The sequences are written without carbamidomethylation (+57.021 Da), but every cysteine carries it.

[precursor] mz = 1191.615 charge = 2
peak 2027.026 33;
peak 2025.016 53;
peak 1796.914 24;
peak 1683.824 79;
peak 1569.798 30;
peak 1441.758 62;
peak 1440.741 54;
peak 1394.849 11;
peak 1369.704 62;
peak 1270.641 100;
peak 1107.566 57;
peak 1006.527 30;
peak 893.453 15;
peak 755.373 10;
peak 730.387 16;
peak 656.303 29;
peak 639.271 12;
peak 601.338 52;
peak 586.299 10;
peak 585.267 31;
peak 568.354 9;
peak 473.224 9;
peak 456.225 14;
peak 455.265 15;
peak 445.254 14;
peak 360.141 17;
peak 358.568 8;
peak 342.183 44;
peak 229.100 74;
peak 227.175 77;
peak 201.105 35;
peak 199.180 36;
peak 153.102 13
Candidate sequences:
#1 ILMPMINEAVYTLYEGVGNVR | 0.99
Molecular formula: C107H172N26O31S2 | Monoisotopic mass: 2381.2123 Da | Bond coverage: 15 of 20 | Protein: 3-hydroxybutyryl-CoA dehydrogenase (bhbD, Q5LVI4) | Precursor neutral mass: 2381.215 Da | Stretches of unproven order: G16-V17, G18-R21
Peak annotations: 199.180 a(2), 201.105 internal MP-CO, 227.175 b(2), 229.100 internal MP, 342.183 internal LMP, 360.141 internal MPM, 445.254 y(4), 455.265 b(4), 456.225 internal PMIN, 473.224 internal LMPM, 585.267 internal PMINE, 586.299 b(5), 601.338 y(6), 656.303 internal PMINEA, 730.387 y(7), 893.453 y(8), 1006.527 y(9), 1107.566 y(10), 1270.641 y(11), 1369.704 y(12), 1440.741 y(13), 1569.798 y(14), 1683.824 y(15), 1796.914 y(16), 2025.016 y(18)

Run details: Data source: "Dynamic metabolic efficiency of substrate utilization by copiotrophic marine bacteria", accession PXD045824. Organisms in this study: Alteromonas macleodii and Ruegeria pomeroyi DSS-3. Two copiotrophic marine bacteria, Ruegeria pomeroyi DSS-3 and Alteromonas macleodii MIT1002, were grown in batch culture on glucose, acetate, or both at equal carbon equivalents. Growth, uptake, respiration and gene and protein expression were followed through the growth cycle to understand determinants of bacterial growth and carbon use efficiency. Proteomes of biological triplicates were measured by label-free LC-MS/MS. Experimental condition: strain: DSS-3; material: cells; medium: acetate. Proteins were digested with trypsin. The measurements were made on Orbitrap Fusion.